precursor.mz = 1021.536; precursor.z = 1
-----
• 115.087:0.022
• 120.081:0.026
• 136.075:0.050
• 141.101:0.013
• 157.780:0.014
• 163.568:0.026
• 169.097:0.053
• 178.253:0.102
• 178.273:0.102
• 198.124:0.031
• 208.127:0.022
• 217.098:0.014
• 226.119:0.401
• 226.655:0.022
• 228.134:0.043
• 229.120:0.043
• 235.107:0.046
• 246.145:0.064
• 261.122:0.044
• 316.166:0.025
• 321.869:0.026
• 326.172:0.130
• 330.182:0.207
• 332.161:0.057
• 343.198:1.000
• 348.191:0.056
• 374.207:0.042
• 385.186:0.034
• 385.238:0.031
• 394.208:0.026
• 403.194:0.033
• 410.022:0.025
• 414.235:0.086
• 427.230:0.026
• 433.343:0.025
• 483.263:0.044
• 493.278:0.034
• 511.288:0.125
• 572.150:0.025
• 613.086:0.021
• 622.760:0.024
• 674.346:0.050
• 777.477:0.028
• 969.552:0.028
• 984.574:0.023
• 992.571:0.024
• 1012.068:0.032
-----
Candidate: FSIYPAPQV
Conf.: almost certain, 99%
PTMs: none | Elemental formula: C50H72N10O13 | Calculated monoisotopic mass: 1020.5280 Da | Bond coverage: 6 of 8 | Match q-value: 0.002
Interpreted peaks: immonium F at 120.081; immonium Y at 136.075; int(PA-CO) at 141.101; int(PA) at 169.097; int(PQ-CO) at 198.124; int(PQ) at 226.119; y2-H2O+ at 228.134; b2+ at 235.107; y2+ at 246.145; int(YP) at 261.122; int(YPA) at 332.161; y3+ at 343.198; b3+ at 348.191; int(IYP) at 374.207; int(PAPQ) at 394.208; y4+ at 414.235; y5+ at 511.288; y6+ at 674.346

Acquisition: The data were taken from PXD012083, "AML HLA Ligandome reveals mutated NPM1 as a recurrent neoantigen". Sample species: Homo sapiens. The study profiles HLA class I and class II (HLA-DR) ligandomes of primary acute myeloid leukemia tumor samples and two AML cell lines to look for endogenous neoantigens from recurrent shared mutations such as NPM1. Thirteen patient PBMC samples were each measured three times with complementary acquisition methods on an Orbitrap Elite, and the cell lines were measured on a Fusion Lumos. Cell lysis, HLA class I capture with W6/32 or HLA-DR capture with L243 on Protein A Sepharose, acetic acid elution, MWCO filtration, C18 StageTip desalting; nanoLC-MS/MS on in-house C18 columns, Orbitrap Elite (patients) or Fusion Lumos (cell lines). The sample: clinical group: acute myeloid leukemia; extract: HLA-bound peptides (immunoprecipitation). No protease digestion was performed before the peptides were measured. MS/MS fragmentation: HCD.